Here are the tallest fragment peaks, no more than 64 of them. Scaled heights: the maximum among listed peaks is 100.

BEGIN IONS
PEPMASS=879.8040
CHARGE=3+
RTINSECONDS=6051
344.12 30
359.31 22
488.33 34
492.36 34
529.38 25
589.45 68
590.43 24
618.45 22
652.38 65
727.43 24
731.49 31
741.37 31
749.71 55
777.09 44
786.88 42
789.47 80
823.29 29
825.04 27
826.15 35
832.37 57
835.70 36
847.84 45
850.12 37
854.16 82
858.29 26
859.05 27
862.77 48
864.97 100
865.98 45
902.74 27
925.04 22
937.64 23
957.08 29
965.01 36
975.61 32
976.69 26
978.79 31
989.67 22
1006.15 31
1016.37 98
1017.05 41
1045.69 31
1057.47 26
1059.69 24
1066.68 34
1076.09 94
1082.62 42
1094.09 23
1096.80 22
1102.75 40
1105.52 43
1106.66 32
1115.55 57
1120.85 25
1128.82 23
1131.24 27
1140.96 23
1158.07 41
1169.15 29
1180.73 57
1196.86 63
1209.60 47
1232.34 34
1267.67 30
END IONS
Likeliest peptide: LM[Oxidation]FPILDEFSPTQLSLTVTELAR - 90%
Modifications: oxidation on M2
Share of listed intensity explained: 29%
Bonds covered: 14 of 22
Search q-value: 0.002
Precursor neutral mass: 2636.390 Da
Order not fixed by the main ion series: L1-F3, P4-I5, D7-E8, F9-S10, P11-Q13, T17-V18
Assignments: 359.31 -> y3+ +LAR; 488.33 -> y4+ +E; 589.45 -> y5+ +T; 789.47 -> y7+ +TV; 902.74 -> y8+ +L; 989.67 -> y9+ +S; 1102.75 -> y10+ +L; 832.37 -> y15++; 1115.55 -> y20++; 618.45 -> b5+; 731.49 -> b6+ +L; 1209.60 -> b10+; 825.04 -> b14++; 925.04 -> b16++ +SL; 1196.86 -> b21++; 1232.34 -> b22++ +A; 1131.24 -> b20-H2O++; 975.61 -> b8+ or b17++; 590.43 -> y5+ iso1

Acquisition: Sample origin: Trypanosoma brucei brucei TREU927. Affinity-purified small subunit assembly intermediate of the Trypanosoma brucei mitochondrial ribosome was analysed by LC-MS/MS to inventory mitoribosomal proteins and maturation factors. The inventory supported a cryo-EM structure. No comparison groups are designed. Sample conditions: strain: TREU927; material: affinity-purified mitoribosomal small subunit assembly intermediate. Proteins were cut into peptides with trypsin. The data come from LTQ Orbitrap Elite. Low-resolution MS/MS; allow 0.5 m/z on fragment masses.